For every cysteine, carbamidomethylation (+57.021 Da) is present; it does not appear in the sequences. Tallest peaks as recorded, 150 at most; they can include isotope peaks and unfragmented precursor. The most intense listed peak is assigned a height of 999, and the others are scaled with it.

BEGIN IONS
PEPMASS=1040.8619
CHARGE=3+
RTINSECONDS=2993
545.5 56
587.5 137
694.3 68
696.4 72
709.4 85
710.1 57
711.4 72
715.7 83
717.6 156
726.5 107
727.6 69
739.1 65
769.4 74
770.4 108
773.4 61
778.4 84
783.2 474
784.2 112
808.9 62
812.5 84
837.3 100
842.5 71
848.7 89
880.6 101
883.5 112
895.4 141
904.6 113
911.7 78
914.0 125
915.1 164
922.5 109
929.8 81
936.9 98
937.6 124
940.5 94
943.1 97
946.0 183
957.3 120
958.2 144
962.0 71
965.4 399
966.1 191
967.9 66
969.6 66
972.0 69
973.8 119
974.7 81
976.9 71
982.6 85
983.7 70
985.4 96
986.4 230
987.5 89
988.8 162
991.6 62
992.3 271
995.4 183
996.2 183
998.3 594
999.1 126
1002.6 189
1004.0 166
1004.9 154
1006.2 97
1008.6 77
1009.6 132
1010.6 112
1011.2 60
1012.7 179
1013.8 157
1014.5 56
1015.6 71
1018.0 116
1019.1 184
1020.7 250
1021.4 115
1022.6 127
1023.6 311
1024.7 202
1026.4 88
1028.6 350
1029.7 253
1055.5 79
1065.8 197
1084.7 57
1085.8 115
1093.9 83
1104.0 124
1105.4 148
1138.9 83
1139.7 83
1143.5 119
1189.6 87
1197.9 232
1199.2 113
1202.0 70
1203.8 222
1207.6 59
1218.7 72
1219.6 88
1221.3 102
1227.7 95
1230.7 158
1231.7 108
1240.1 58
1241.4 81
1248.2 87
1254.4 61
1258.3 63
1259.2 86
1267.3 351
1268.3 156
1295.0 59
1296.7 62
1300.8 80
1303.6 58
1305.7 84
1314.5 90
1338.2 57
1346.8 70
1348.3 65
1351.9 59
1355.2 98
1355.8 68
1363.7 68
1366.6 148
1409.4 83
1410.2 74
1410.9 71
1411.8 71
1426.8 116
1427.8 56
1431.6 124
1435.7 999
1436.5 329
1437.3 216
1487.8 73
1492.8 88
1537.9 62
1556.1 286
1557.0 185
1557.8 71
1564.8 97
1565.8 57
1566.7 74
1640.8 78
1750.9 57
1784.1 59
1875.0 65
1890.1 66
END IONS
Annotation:
  587.5 y5
  1230.7 y10
  778.4 y13^2+
  1784.1 y15
  943.1 y16^2+
  1197.9 y20^2+
  1248.2 y21^2+
  1355.8 y23^2+
  1435.7 y24^2+
  1012.7 b8
  783.2 b13^2+
  946.0 b16^2+
  1138.9 b19^2+
  1203.8 b20^2+
  1267.3 b21^2+
  1487.8 b25^2+
  895.4 b7-H2O
  1219.6 b10-NH3
  995.4 b8-NH3 or y25^3+
  1231.7 y10 isotope
Sequence: HLCTNTWVHSTN[Deamidated]IPIDKEEEKPVMLK
How sure: 80%
Lower-ranked matches: HLCTNTWVHSTNIPIDKEEEKPVMLK selected as M+1 5%
A deamidated peptide is hard to tell from a heavier isotope of the unmodified one.
Precursor neutral mass: 3119.564 Da

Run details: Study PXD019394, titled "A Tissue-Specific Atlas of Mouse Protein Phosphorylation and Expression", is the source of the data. Taxon: Mus musculus. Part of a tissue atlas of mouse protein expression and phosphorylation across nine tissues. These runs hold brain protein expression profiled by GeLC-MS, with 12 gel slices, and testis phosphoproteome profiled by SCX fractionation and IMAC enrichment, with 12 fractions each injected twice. Sample details: run type: fraction series; material: brain; extract: whole proteome, in-gel tryptic digest; fraction: 2. Proteins were digested with trypsin. Acquisition: CID on LTQ Orbitrap. The fragment scans are low resolution (about ±0.5 m/z).